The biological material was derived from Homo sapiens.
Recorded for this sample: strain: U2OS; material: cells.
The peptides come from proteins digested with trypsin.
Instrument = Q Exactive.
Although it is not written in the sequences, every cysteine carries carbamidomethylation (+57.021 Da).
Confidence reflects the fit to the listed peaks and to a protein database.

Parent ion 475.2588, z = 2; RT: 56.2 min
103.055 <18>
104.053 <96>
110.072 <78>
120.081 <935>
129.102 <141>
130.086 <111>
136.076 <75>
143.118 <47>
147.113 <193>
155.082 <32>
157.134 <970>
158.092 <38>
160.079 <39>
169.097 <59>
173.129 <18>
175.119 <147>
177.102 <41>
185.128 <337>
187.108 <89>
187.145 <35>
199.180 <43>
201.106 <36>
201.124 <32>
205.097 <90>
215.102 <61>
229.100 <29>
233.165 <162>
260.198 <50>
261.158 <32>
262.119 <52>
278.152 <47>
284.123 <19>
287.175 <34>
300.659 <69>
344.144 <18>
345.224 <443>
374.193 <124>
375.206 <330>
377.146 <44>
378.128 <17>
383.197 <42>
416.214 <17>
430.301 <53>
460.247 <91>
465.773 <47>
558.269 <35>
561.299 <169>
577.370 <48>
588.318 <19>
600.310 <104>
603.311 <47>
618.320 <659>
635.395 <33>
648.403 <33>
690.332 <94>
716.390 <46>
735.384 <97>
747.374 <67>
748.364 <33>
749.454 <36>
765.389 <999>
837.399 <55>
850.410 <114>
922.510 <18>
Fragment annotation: 765.389 y7, 157.134 a2, 120.081 immonium F, 618.320 y6, 345.224 y3, 185.128 b2, 561.299 y5, 233.165 internal LF-CO, 175.119 y1, 374.193 y7-H2O++, 600.310 y6-H2O, 460.247 y4, 205.097 internal FG, 300.659 y6-H2O++, 747.374 y7-H2O, 383.197 y7++, 177.102 internal FG-CO, 158.092 y1-NH3, 748.364 y7-NH3, 261.158 internal LF
Peptide: ALFGTDGIR
Confidence: very high, 99%
Monoisotopic mass: 948.5029 Da
Precursor error: +0.2 ppm
Matched intensity: 68%
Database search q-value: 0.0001
Organism: Homo sapiens
Neutral mass: 948.503 Da